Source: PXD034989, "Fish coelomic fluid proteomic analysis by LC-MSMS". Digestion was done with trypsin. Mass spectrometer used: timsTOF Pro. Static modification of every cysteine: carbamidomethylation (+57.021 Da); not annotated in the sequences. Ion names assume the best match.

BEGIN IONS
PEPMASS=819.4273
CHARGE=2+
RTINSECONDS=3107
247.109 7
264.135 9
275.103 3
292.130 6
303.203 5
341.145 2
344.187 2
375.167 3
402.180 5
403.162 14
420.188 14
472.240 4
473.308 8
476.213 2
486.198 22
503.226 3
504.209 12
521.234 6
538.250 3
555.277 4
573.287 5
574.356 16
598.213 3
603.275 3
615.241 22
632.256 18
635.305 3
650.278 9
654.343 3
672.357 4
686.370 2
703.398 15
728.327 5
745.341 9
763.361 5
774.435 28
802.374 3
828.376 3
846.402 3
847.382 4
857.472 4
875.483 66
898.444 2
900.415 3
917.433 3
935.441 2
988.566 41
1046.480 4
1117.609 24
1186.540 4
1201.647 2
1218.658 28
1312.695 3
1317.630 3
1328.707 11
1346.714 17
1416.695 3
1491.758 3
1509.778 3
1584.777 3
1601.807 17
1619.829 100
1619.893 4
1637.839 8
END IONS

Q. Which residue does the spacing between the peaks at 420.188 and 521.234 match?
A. The interval measures 101.046 and matches threonine (T), residue mass 101.048.

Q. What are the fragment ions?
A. y3 303.20, y5 473.31, y6 574.36, y7 703.40, y8 774.44, y9 875.48, y10 988.57, y11 1117.61, y12 1218.66, y13 1346.71, y14 1509.78, b2 292.13, b3 420.19, b4 521.23, b5 650.28, b6 763.36, b8 935.44, y7-NH3 686.37, y9-H2O 857.47, y13-H2O 1328.71, b2-NH3 275.10, b3-H2O 402.18, b3-NH3 403.16, b4-H2O 503.23, b4-NH3 504.21, b7-H2O 846.40, b7-NH3 847.38, b8-H2O 917.43, b9-H2O 1046.48, b12-H2O 1317.63, b13-H2O 1416.70, a2 264.14, prec 1637.84, int(QTEI) 472.24

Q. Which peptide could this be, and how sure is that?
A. QYQTEITAETGLVGK, probability 0.99

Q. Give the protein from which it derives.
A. Vitellogenin-2-like (LOC116055329, A0A8D0ADA5, Sander lucioperca), residues 1310 to 1324 (other genes whose proteins hold it: 5).

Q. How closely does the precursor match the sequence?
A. m/z (calc) = 819.4227; error = +5.6 ppm.

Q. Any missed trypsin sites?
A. No missed cleavages.